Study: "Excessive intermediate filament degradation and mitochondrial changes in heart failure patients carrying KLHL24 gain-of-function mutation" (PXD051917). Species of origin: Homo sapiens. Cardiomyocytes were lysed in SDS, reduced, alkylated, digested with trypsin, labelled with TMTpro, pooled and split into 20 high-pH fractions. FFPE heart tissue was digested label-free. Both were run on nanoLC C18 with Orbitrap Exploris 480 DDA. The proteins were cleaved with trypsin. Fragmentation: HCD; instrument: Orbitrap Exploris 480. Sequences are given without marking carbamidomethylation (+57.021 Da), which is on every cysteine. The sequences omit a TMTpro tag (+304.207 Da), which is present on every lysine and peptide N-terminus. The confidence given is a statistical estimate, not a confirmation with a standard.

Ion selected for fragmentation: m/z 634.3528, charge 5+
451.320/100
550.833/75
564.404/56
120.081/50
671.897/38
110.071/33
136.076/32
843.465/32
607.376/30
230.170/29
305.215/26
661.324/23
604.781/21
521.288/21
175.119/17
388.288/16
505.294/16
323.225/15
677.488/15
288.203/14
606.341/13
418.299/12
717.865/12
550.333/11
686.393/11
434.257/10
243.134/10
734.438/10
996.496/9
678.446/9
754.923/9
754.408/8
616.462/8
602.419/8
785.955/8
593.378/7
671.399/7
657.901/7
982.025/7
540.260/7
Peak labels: 451.320 (y1), 550.833 (b4^2), 564.404 (y2), 120.081 (immonium F), 671.897 (b6^2), 843.465 (b9^2), 607.376 (b5^2), 305.215 (tag ion), 521.288 (b2), 677.488 (y3), 243.134 (LE internal), 785.955 (b8^2)
Match: SEFKLELDDVTSNM[Oxidation]EQIIK
Chance of being right: 99%
Formula: C121[13C]21H234N26[15N]6O45S | Bonds covered: 9 of 18